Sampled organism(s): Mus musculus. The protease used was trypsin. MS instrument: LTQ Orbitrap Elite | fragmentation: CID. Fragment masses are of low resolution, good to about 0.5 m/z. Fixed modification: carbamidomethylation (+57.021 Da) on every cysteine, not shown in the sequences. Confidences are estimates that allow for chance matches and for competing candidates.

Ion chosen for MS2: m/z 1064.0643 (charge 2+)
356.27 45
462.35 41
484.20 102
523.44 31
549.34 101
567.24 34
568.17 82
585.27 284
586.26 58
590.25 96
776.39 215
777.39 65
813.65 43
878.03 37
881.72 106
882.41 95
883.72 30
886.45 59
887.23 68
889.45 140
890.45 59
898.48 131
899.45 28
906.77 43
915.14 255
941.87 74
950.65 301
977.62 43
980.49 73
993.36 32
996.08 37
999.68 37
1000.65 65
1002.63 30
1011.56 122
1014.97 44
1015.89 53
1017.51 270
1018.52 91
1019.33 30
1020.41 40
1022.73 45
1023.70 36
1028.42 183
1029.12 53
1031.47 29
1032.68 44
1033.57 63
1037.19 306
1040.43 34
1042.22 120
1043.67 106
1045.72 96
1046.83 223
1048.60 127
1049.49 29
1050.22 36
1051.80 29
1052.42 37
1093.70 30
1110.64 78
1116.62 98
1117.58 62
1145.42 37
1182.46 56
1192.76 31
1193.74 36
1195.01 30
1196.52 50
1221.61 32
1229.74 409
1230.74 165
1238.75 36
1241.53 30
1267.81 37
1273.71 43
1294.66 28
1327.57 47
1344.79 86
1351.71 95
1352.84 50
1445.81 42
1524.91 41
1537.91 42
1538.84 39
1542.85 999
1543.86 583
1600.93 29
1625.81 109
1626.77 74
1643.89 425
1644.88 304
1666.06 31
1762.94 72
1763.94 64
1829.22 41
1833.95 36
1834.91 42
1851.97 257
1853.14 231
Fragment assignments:
462.35  y4
590.25  y5
776.39  y6
889.45  y7
1017.51  y8
1116.62  y9
1229.74  y10
1344.79  y11
1445.81  y12
1542.85  y13
1643.89  y14
886.45  y15(2+)
915.14  y16(2+)
950.65  y17(2+)
356.27  b4
484.20  b5
585.27  b6
898.48  b9
1011.56  b10
1110.64  b11
1238.75  b12
1351.71  b13
1537.91  b14
1851.97  b17
1625.81  y14-H2O
567.24  b6-H2O
568.17  b6-NH3
1093.70  b11-NH3
1221.61  b12-NH3
1833.95  b17-H2O
586.26  b6 iso1
777.39  y6 iso1
890.45  y7 iso1
899.45  b9 iso1
1018.52  y8 iso1
1117.58  y9 iso1
1230.74  y10 iso1
1352.84  b13 iso1
1538.84  b14 iso1
1543.86  y13 iso1
1644.88  y14 iso1
1853.14  b17 iso1
Likeliest peptide: NLAGKTPTDLVQLWQADTR - 99%
Modifications: none
Theoretical neutral mass: 2126.1120 Da
Precursor mass error: +1.0 ppm
Intensity explained: 66%
Bonds covered: 15 of 18
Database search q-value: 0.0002
Protein match: Ankyrin repeat domain-containing protein 2 (Ankrd2, Q9WV06)
Residues: 279-297
Protein's organism: Mus musculus
Precursor neutral mass: 2126.114 Da
Order not shown by the fragments: N1-L2, A16-D17, T18-R19